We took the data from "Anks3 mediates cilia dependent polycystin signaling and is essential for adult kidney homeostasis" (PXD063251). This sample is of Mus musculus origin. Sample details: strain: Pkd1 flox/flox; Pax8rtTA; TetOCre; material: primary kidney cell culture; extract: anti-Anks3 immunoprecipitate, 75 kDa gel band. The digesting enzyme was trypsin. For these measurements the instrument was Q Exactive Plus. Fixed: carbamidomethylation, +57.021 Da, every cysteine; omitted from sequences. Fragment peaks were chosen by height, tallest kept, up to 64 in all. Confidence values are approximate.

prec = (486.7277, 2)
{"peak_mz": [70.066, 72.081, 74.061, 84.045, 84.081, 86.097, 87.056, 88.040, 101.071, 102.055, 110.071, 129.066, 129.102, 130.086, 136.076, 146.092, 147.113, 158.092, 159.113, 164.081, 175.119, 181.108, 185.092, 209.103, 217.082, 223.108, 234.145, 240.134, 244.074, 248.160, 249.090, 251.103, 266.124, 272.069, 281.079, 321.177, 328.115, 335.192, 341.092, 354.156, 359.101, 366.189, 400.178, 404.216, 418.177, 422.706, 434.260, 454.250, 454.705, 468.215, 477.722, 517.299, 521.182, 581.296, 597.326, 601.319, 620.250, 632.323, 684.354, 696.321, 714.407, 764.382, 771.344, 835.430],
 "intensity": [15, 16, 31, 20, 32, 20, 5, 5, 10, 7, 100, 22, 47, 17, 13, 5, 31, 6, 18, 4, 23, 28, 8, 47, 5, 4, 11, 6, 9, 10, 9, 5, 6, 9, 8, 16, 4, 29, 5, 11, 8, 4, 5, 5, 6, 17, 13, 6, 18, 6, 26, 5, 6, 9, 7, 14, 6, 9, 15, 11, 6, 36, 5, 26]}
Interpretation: QCSYVSTK
Probability correct: 0.99
Modified residues: only the fixed ones | Monoisotopic mass: 971.4382 Da | Precursor mass error: +2.7 ppm | Bond coverage: 6 of 7 | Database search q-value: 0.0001 | Species: Mus musculus | Residues whose order the peaks leave open: Q1-C2
Annotated peaks:
V immonium: 72.081
T immonium: 74.061
Q-NH3 immonium: 84.045
K-NH3 immonium: 84.081
a1: 101.071
y1-H2O: 129.102
y1-NH3: 130.086
Y immonium: 136.076
y1: 147.113
y2: 248.160
b2-NH3: 272.069
y3: 335.192
b3-NH3: 359.101
y4: 434.260
precursor-H2O++: 477.722
b4-H2O: 521.182
y5: 597.326
b5-H2O: 620.250
y6: 684.354